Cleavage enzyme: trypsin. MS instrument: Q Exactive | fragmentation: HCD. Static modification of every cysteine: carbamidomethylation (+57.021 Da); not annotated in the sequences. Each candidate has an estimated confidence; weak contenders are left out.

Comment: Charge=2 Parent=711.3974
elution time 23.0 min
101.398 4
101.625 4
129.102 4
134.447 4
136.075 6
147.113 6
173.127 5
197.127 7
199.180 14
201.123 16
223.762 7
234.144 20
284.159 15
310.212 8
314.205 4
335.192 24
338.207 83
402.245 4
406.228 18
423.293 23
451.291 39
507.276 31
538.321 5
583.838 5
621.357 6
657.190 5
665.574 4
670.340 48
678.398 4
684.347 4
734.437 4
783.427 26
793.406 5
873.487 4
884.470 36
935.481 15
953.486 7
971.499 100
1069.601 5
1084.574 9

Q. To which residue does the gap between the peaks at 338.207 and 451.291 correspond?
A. Gap: 113.084 | Match: leucine or isoleucine (L/I) | Residue mass: 113.084

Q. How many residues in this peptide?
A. The peptide has 13 residues.

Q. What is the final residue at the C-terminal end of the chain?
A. Lysine, K.

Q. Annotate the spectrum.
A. 147.113 is y1 +K, 234.144 is y2 +S, 335.192 is y3 +T, 406.228 is y4 +A, 507.276 is y5 +T, 670.340 is y6 +Y, 783.427 is y7 +L, 884.470 is y8 +T, 971.499 is y9 +S, 1084.574 is y10 +L, 338.207 is b3 +[Gln->pyro-Glu]-QIL, 451.291 is b4 +L, 538.321 is b5 +S, 129.102 is y1-H2O, 953.486 is y9-H2O, 621.357 is b6-H2O, 734.437 is b7-H2O, 1069.601 is b10-H2O, 197.127 is a2, 310.212 is a3, 423.293 is a4, 173.127 is int LS-CO, 201.123 is int LS, 314.205 is int LLS, 136.075 is Y immonium

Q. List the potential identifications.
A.
1. [Gln->pyro-Glu]-QILLSTLYTATSK (confidence 99%)

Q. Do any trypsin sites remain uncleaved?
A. None present.

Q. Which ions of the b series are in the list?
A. b3, b4 and b5.

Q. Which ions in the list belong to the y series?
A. y1, y2, y3, y4, y5, y6, y7, y8, y9 and y10.

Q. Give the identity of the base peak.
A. The ion y9 gives the peak at m/z 971.499; it corresponds to the last 9 residues (STLYTATSK), charge 1+.